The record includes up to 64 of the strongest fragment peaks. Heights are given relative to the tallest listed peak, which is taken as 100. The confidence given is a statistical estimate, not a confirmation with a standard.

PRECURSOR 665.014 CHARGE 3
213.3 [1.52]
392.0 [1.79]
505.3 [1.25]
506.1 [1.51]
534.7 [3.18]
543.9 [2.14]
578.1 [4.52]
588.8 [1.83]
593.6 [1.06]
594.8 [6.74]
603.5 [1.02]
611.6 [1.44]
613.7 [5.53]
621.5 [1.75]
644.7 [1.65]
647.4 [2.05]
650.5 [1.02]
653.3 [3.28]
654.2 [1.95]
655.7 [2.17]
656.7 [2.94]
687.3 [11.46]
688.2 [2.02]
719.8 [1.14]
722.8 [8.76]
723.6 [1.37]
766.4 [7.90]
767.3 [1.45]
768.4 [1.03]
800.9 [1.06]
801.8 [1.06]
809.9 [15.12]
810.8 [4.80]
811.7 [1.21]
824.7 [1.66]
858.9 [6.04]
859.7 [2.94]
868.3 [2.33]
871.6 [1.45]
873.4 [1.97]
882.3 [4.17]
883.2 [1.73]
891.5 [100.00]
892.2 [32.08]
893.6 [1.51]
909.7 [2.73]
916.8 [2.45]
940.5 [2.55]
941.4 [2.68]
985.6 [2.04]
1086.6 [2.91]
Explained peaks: 578.1 = y12(2+), 613.7 = y13(2+), 687.3 = y14(2+), 722.8 = y15(2+), 809.9 = y17(2+), 940.5 = y19(2+)
Putative peptide: LVYSSAFASGNLGGSRPGPR
Confidence in the match: 99%
Could also be: none close
Formula: C87H137N27O27 | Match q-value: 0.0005 | Precursor neutral mass: 1992.020 Da | Stretches of unproven order: V2-Y3, S9-R20

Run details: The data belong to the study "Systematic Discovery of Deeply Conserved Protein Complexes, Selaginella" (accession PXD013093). The sample comes from Selaginella moellendorffii. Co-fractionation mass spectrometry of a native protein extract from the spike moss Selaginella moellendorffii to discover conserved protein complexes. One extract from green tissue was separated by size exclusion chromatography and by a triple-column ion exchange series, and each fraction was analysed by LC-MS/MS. Sample details: run type: fraction series; material: green tissue; extract: native protein extract, size exclusion chromatography; fraction: SEC fraction 23. Enzyme used for proteolysis: trypsin. Tandem mass spectra were obtained on Orbitrap Fusion Lumos. Fragments were measured at unit resolution, so match them within 0.5 m/z.